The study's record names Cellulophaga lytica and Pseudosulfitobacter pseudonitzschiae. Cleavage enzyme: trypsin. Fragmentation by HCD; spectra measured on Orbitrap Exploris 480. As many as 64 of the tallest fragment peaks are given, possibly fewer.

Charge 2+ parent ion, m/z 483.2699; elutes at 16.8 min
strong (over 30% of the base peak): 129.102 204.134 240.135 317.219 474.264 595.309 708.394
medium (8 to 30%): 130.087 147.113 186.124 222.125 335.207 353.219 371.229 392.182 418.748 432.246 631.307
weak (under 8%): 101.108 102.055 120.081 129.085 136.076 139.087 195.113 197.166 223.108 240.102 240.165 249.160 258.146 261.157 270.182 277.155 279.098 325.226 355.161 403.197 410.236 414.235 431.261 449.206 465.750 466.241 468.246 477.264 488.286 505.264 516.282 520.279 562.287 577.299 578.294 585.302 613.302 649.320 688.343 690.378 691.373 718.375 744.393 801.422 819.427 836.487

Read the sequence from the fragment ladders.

Since the precursor at m/z 483.2699 has charge 2+, its neutral mass is 964.525 Da.

y ladder from the C-terminus, baseline water + proton = 19.018:
y1 147.113: +128.095 = K
y2 204.134: +57.021 = G
y3 317.219: +113.085 = L/I
y4 432.246: +115.027 = D
y5 595.309: +163.063 = Y
y6 708.394: +113.085 = L/I
y7 836.487: +128.093 = K
Last y -> MH+ (whole peptide): 129.05 = E

b-ion ladder, read starting at the N-terminus, from a single proton (1.007):
b2 258.146: +257.139 = a gap consistent with E + K, or R + T
b3 371.229: +113.083 = L/I
b5 649.320: +278.091 = a gap consistent with D + Y, or F + M, or M + M(+15.99)
b7 819.427: +170.107 = a gap consistent with A + V, or G + L/I
Remaining mass between the last b ion and MH+ - H2O: 128.09 = K

Assigned peptide EKIYDLGK, theoretical mass 964.523 Da. Note that the steps do not separate L from I.

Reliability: secure, 99%
Peak identities: {"y1-H2O": 129.102, "y6": 708.394, "y5": 595.309, "b2-H2O": 240.135, "p-H2O^2": 474.264, "y3": 317.219, "y2": 204.134, "y4": 432.246, "b3-H2O": 353.219, "int(IYD)": 392.182, "y1": 147.113, "y7^2": 418.748, "b3": 371.229, "b5-H2O": 631.307, "y2-H2O": 186.124, "y1-NH3": 130.087, "y7-NH3^2": 410.236, "b4-H2O": 516.282, "b2": 258.146, "a1": 102.055, "b5": 649.320, "imm(Y)": 136.076, "y6-H2O": 690.378, "b7": 819.427, "int(YDLG)": 449.206, "y6-NH3": 691.373, "y5-H2O": 577.299, "y7": 836.487, "b6-H2O": 744.393, "int(IY-CO)": 249.160, "int(IYDL)": 505.264, "int(IY)": 277.155, "int(YD)": 279.098, "y4-H2O": 414.235, "imm(K)": 101.108, "int(KIYD)": 520.279, "b7-H2O": 801.422}